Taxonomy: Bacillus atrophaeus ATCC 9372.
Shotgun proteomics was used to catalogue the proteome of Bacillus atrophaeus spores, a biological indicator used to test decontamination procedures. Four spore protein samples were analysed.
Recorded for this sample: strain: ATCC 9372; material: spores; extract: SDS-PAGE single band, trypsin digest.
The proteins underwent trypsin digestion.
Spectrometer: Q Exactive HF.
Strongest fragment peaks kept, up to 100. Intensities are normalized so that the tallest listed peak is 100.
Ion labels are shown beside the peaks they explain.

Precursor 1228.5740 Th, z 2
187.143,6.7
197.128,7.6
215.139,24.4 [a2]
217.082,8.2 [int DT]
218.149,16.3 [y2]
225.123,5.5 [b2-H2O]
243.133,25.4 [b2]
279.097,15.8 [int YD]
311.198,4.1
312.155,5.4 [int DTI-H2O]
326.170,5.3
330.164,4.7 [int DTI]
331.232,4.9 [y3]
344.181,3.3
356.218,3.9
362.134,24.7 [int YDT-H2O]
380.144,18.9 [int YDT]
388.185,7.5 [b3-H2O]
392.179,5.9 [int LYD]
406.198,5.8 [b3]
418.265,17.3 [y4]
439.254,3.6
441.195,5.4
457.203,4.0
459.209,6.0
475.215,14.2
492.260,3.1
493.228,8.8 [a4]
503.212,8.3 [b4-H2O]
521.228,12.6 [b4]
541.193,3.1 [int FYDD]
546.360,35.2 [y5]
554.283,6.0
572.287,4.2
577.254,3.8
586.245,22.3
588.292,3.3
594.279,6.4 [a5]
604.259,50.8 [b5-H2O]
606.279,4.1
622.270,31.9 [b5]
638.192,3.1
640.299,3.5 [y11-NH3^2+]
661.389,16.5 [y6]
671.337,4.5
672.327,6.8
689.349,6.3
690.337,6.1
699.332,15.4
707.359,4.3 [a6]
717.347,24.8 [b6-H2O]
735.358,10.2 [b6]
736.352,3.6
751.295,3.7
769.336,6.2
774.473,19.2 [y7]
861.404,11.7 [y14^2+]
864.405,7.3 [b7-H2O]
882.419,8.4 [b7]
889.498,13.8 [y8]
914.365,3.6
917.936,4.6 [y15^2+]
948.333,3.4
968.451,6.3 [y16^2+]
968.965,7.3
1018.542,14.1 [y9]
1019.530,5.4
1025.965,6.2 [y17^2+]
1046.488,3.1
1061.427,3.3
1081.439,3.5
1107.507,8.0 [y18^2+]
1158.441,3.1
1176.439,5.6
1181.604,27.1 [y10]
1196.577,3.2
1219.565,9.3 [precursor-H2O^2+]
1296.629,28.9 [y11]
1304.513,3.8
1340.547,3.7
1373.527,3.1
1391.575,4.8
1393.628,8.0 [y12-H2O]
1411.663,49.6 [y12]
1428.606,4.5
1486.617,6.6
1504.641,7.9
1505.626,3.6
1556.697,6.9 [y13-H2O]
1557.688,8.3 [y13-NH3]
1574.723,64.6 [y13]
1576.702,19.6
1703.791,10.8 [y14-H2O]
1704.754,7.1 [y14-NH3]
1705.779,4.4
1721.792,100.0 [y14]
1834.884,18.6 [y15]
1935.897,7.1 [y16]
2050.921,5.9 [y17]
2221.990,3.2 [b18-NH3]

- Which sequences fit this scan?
  ELYDTIFYDDYEDLDKSIAK 0.99